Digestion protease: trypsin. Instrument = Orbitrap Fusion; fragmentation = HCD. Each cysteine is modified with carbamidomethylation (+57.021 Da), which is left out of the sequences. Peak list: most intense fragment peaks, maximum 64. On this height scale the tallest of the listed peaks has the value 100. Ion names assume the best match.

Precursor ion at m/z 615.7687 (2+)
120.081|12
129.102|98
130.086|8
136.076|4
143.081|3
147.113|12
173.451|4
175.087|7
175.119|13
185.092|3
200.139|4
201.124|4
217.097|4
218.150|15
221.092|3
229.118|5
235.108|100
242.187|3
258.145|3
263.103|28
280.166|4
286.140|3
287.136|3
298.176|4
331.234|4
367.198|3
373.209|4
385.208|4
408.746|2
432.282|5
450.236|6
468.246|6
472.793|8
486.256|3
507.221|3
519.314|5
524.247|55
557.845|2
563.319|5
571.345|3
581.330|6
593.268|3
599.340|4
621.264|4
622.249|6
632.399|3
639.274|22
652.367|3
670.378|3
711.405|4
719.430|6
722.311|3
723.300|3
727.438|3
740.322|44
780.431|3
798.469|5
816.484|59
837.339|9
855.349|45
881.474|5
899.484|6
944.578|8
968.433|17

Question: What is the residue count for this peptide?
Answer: 10 residues.

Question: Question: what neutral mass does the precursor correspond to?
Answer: 1229.523 Da, where the mass equals 2 times (m/z − 1.00728).

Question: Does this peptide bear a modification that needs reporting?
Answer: Yes. To be listed: deamidation on N6.

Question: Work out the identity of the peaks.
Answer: 175.119 [y1 +R]; 524.247 [y4 +GYE]; 639.274 [y5 +N[Deamidated]]; 740.322 [y6 +T]; 855.349 [y7 +D]; 968.433 [y8 +I]; 263.103 [b2 +DF]; 287.136 [y2-NH3]; 507.221 [y4-NH3]; 621.264 [y5-H2O]; 622.249 [y5-NH3]; 722.311 [y6-H2O]; 723.300 [y6-NH3]; 837.339 [y7-H2O]; 235.108 [a2]; 201.124 [int(ID-CO)]; 221.092 [int(GY)]; 229.118 [int(ID)]; 120.081 [Imm-F]; 136.076 [Imm-Y]

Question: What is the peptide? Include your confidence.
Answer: DFIDTN[Deamidated]GYER
Posterior probability: 99%
Other contenders: -